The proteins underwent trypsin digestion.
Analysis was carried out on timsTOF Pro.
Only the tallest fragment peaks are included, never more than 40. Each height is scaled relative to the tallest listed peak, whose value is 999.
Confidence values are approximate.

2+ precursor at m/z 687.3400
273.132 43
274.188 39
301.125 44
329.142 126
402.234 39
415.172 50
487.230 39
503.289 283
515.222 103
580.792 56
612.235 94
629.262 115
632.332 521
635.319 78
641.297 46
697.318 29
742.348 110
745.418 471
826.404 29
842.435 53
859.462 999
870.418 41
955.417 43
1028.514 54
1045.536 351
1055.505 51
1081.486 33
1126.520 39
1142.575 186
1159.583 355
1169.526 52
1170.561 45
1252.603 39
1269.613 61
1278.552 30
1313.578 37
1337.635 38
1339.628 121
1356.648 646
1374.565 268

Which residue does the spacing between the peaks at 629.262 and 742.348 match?
Difference 113.086, in line with leucine or isoleucine (L/I) (residue mass 113.084).

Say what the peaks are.
274.188 (y2 +VR); 503.289 (y4 +TQ); 632.332 (y5 +E); 745.418 (y6 +L); 859.462 (y7 +N); 1045.536 (y8 +W); 1159.583 (y9 +N); 329.142 (b3 +DVN); 515.222 (b4 +W); 629.262 (b5 +N); 742.348 (b6 +L); 842.435 (y7-NH3); 1028.514 (y8-NH3); 1142.575 (y9-NH3); 612.235 (b5-NH3); 955.417 (b8-NH3); 487.230 (a4); 415.172 (NWN internal)

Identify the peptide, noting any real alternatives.
DVNWNLETQVR (0.99)

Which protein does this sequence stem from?
PH domain-containing protein (PDIGIT_LOCUS7539, A0A9W4UEY8), residues 310 to 320.

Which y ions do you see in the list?
y2, y4, y5, y6, y7, y8 and y9.